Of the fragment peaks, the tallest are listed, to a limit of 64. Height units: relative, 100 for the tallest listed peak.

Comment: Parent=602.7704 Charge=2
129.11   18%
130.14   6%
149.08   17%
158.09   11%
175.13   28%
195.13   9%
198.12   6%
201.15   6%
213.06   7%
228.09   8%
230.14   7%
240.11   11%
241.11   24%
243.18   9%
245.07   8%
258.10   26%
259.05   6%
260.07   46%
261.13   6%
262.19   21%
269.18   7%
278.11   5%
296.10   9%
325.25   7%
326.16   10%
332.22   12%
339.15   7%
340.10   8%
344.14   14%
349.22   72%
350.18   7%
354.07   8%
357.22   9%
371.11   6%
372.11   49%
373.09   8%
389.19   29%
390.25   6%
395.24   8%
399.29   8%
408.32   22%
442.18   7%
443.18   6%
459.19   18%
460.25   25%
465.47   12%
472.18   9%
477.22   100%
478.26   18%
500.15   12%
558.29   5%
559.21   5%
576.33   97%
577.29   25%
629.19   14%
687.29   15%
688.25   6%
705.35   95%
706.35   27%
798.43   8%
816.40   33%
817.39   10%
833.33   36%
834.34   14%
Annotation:
158.09 → y1-NH3
175.13 → y1
213.06 → a2
241.11 → b2
245.07 → y2-NH3
262.19 → y2
344.14 → a3
349.22 → y3
350.18 → y3 isotope
354.07 → b3-H2O
372.11 → b3
373.09 → b3 isotope
459.19 → y4-H2O
460.25 → y4-NH3
472.18 → a4
477.22 → y4
478.26 → y4 isotope
500.15 → b4
558.29 → y5-H2O
576.33 → y5
577.29 → y5 isotope
629.19 → b5
705.35 → y6
706.35 → y6 isotope
816.40 → y7-NH3
817.39 → y7-NH3 isotope
833.33 → y7
834.34 → y7 isotope
Possible peptides:
#1 [Ammonia-loss]-QEMQEVQSSR: 99%
Matched intensity: 67%
Bonds covered: 8 of 9
Protein match: Heterogeneous nuclear ribonucleoproteins A2/B1 (Hnrnpa2b1, A7VJC2)
Position in protein: 191-200
Taxon: Rattus norvegicus
Neutral mass: 1203.526 Da

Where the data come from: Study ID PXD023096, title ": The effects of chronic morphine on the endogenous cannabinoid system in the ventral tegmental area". Sampled organism(s): Rattus norvegicus. Sample details: strain: Sprague Dawley; material: ventral tegmental area tissue; extract: RIPA lysate, SDS-PAGE in-gel trypsin digest. Mass spectrometer: Orbitrap Fusion Lumos. MS2 resolution: low (0.5 m/z tolerance).